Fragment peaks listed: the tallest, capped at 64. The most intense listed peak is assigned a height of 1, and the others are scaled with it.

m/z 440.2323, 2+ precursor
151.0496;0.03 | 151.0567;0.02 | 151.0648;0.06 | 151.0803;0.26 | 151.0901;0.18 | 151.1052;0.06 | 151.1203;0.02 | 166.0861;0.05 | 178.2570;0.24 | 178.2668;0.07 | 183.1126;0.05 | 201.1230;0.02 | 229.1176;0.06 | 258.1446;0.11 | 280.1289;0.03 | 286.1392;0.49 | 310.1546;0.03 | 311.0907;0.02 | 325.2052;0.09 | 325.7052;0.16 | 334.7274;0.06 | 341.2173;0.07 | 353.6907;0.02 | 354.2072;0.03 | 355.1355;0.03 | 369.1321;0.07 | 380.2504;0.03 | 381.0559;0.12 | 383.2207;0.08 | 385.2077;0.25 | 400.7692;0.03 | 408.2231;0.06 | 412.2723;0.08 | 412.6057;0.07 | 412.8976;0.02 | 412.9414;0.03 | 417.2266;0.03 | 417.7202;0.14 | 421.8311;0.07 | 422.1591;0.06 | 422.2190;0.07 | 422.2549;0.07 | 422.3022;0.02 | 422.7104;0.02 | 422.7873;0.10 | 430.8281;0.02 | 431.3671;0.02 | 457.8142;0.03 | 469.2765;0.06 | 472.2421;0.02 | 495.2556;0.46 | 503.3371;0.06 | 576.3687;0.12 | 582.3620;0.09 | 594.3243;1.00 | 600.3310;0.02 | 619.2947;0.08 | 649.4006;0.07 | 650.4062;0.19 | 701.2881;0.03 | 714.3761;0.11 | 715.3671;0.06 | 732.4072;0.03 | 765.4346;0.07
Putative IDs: {"DGIVSKNF": 0.99}
Formula: C39H62N10O13; Intensity explained: 42%; Bonds covered: 6 of 7; Organism: Homo sapiens; Observed mass: 878.450 Da
Fragment ions:
166.0861  y1 +F
280.1289  y2 +N
408.2231  y3 +K
495.2556  y4 +S
594.3243  y5 +V
354.2072  y6++ +I
286.1392  b3 +DGI
385.2077  b4 +V
472.2421  b5 +S
600.3310  b6 +K
714.3761  b7 +N
258.1446  a3

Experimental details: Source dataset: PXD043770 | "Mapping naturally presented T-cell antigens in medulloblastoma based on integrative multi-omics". The specimen is from Homo sapiens. Recorded for this sample: material: brain tumor tissue; clinical group: medulloblastoma; extract: HLA class I immunoprecipitation (W6/32). Proteolytic digestion was not part of the sample preparation. Instrument used: Orbitrap Fusion Lumos. Fragmentation used: CID.